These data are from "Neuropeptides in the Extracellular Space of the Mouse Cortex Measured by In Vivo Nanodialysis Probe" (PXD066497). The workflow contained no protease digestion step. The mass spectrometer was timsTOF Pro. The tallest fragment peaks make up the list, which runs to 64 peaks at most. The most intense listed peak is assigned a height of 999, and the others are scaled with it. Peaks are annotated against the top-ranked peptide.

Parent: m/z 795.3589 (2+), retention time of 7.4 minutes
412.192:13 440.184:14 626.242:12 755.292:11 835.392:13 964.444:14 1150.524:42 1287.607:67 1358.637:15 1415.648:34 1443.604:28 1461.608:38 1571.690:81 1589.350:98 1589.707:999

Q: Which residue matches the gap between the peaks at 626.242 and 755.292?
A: Subtraction gives 129.050, which matches the residue mass of glutamate (E) (129.043).

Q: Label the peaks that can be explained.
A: {"1150.524": "y10", "1287.607": "y11", "1358.637": "y12", "1415.648": "y13", "440.184": "b5", "626.242": "b7", "755.292": "b8", "1443.604": "b14", "412.192": "a5", "1589.707": "prec"}

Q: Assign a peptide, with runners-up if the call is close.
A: SSGAHGEEGSARMWK (99%)

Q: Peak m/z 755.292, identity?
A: The peak at m/z 755.292 belongs to b8, i.e. the first 8 residues (SSGAHGEE), charge 1+.

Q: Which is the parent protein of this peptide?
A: Cytochrome c oxidase subunit 6A1, mitochondrial (Cox6a1, P43024), residues 27 to 41.